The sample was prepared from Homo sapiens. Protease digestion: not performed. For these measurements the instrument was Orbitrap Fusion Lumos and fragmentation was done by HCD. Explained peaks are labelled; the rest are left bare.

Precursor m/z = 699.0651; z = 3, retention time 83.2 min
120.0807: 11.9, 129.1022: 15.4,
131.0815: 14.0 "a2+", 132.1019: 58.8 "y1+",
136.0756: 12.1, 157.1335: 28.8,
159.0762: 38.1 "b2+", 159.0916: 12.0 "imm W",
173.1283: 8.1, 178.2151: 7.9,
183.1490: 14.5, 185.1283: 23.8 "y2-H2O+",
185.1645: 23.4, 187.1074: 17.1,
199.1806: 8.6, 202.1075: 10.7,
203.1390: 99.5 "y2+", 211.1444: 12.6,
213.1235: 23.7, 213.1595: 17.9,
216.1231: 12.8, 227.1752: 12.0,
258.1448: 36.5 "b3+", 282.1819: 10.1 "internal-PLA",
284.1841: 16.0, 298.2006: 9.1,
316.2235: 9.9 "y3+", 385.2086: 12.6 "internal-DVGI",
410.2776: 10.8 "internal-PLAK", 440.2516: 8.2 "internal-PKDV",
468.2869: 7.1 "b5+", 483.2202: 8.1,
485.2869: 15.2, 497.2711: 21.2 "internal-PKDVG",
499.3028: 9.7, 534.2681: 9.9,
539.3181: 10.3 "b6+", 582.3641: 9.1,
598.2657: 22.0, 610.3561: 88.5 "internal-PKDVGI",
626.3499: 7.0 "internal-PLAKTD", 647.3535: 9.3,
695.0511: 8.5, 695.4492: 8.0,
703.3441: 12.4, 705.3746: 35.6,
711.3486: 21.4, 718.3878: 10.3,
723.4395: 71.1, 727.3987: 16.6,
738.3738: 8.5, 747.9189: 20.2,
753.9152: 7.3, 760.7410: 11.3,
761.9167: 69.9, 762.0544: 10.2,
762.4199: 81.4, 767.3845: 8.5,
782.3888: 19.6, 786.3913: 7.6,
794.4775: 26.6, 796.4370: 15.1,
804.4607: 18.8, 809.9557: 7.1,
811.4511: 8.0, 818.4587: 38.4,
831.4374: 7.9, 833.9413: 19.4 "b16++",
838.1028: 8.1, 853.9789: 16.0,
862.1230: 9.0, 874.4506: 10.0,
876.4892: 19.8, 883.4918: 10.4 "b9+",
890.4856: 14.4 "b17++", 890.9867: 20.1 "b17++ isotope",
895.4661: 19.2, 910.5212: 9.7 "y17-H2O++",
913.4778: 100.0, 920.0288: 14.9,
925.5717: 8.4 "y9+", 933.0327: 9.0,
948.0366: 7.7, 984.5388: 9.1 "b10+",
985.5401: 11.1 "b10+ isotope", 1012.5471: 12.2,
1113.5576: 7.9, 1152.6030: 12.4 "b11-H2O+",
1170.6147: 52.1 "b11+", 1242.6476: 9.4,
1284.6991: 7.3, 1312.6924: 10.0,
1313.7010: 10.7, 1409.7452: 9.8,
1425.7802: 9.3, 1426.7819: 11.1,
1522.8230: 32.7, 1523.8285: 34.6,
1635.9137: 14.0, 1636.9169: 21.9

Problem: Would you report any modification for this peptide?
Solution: No modification to report.

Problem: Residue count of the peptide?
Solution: 20 residues.

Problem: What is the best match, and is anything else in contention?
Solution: {"SAVPLAKTDTWPKDVGILAL": "99%"}